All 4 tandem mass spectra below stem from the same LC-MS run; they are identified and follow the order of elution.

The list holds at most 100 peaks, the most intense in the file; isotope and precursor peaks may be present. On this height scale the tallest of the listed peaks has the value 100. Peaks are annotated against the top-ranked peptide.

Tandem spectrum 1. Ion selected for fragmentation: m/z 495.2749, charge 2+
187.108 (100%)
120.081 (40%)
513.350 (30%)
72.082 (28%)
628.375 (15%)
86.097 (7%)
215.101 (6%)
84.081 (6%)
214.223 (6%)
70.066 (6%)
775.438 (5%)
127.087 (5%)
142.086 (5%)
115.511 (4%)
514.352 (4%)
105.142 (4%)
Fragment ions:
  513.350 y4
  628.375 y5
  775.438 y6
  215.101 b2
  187.108 a2
  70.066 imm. P
  72.082 imm. V
  84.081 imm. K-NH3
  86.097 imm. L/I
  120.081 imm. F
  514.352 y4 iso1
Leading candidate: DVFDLRPK (fairly high, 90%)

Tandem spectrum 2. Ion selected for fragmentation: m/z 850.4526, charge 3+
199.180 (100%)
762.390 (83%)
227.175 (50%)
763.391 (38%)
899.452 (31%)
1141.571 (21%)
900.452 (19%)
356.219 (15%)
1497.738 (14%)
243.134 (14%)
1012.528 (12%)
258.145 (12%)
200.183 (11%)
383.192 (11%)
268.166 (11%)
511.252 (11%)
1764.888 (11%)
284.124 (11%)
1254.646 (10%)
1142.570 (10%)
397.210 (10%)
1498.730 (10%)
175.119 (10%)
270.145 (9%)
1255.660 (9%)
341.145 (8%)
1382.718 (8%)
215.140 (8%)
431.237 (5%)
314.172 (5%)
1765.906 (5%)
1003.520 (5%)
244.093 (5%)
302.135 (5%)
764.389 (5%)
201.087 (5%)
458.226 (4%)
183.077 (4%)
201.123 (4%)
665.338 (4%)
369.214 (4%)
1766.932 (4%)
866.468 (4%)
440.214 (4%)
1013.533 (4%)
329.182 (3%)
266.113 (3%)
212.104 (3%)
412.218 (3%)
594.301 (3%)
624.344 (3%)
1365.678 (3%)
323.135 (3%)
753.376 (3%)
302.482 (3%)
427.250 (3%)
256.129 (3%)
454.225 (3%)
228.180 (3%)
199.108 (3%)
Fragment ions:
  175.119 y1
  431.237 y3
  594.301 y4
  665.338 y5
  762.390 y6
  899.452 y7
  1012.528 y8
  1141.571 y9
  1254.646 y10
  1382.718 y11
  1497.738 y12
  1764.888 y15
  227.175 b2
  356.219 b3
  427.250 b4
  1365.678 y11-NH3
  199.180 a2
  183.077 internal EA-H2O
  199.108 internal TP
  201.087 internal EA
  201.123 internal VT
  215.140 internal IE-CO
  243.134 internal IE
  244.093 internal DQ
  258.145 internal TGV
  268.166 internal PAV
  270.145 internal TPA
  284.124 internal EAT-H2O
  302.135 internal EAT
  314.172 internal IEA
  329.182 internal ATGV
  369.214 internal VTPA
  383.192 internal PAVD
  511.252 internal PAVDQ
  200.183 a2 iso1
  228.180 b2 iso1
  763.391 y6 iso1
  764.389 y6 iso2
  900.452 y7 iso1
  1013.533 y8 iso1
  1142.570 y9 iso1
  1255.660 y10 iso1
  1498.730 y12 iso1
  1765.906 y15 iso1
Leading candidate: IIEATGVTPAVDQIELHPAYQQR (high, 99%)

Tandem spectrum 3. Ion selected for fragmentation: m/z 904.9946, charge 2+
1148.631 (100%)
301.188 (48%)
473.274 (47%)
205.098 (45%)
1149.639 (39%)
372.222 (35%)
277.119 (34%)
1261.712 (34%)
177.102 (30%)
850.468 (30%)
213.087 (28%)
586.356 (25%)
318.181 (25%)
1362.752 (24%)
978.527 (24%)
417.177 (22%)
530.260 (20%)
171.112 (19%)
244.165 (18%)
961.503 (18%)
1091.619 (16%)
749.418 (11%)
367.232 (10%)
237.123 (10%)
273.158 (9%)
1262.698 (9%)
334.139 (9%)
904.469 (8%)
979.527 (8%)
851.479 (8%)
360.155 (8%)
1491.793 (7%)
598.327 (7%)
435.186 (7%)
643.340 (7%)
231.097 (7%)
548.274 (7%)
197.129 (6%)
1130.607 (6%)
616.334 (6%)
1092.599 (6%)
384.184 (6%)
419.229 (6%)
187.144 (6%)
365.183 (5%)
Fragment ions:
  244.165 y2
  301.188 y3
  372.222 y4
  473.274 y5
  586.356 y6
  749.418 y7
  850.468 y8
  978.527 y9
  1091.619 y10
  1148.631 y11
  1261.712 y12
  1362.752 y13
  1491.793 y14
  171.112 b2
  318.181 b3
  548.274 b5
  961.503 y9-NH3
  1130.607 y11-H2O
  530.260 b5-H2O
  643.340 b6-H2O
  177.102 internal GF-CO
  205.098 internal GF
  213.087 internal ET-H2O
  231.097 internal ET
  277.119 internal FE
  334.139 internal GFE
  435.186 internal GFET
  851.479 y8 iso1
  979.527 y9 iso1
  1149.639 y11 iso1
Leading candidate: IGFETLGLQTYLTAGPK (high, 99%)

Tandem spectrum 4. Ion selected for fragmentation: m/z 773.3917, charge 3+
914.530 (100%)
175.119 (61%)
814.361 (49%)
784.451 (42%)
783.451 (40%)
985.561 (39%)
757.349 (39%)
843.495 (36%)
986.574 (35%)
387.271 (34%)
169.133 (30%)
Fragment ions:
  175.119 y1
  387.271 y3
  843.495 y7
  914.530 y8
  985.561 y9
  757.349 b7
  814.361 b8
Leading candidate: RDEDVAAGAETFAAAVDELVLR (fairly high, 90%)

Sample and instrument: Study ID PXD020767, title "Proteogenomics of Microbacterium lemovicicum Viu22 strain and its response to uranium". Sample organism: Microbacterium sp. LEw-1055. Experimental condition: strain: Viu22. Proteins were subjected to digestion with trypsin. The instrument in this experiment was Q Exactive HF.